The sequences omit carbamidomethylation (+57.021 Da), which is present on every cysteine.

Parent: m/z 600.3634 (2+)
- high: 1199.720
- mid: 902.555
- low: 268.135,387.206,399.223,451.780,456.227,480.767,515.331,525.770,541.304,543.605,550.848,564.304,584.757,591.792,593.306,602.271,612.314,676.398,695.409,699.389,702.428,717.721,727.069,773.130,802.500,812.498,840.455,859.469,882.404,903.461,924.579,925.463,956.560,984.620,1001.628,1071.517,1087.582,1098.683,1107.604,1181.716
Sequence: TPVTVK(+86.04)VIEK
Match confidence: 50%
Other possibilities: TPVTVKVIEK(+86.04) (35%)
Same sequence; the site is what is uncertain.
Protein: C2 domain-containing protein 2 (C2cd2, E9Q3C1) | Protein's organism: Mus musculus
Fragment annotation (first sequence):
- 1199.720: parent
- 902.555: y7
- 1098.683: y9
- 702.428: y5
- 451.780: y7^2
- 1001.628: y8
- 924.579: b8
- 399.223: b4
- 695.409: b6-NH3

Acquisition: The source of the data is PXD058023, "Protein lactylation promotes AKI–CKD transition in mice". The sample derives from Mus musculus. Sample conditions: material: kidney. Digest: trypsin. The instrument used was timsTOF Pro. These are deconvoluted peaks, so an ion of higher charge, the precursor included, can appear at its 1+ m/z.